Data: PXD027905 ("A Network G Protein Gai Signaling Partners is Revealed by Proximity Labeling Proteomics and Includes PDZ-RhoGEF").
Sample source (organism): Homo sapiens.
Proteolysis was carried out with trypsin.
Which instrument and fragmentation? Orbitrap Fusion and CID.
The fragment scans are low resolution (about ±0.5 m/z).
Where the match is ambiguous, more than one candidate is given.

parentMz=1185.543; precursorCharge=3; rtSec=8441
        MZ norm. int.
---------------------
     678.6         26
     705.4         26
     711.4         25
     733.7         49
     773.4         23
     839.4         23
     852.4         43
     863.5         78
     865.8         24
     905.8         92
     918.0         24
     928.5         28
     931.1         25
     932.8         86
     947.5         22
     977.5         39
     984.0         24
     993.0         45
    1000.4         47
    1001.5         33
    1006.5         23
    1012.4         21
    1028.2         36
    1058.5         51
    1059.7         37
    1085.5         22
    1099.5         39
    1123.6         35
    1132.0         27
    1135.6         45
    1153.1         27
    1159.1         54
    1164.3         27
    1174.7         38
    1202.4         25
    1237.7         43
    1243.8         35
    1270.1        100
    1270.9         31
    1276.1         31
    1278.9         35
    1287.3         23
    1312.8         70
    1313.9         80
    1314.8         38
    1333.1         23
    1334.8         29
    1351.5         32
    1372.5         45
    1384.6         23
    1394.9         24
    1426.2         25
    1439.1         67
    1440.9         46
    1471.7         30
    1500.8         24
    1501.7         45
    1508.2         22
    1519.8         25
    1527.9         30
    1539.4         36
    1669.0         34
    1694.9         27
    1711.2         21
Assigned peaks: 1000.4 y8, 705.4 b4, 863.5 b6 +GT, 1527.9 b11, 1099.5 b17^2+, 918.0 b14-18^2+, 1123.6 b8 or y19^2+, 1001.5 y8 13C
Candidates, best first:
1. [TMT6plex]-NTFIGTPYWM[Oxidation]APEVIAC[Carbamidomethyl]DENPDATYDYR - uncertain, 60%
Precursor neutral mass: 3553.607 Da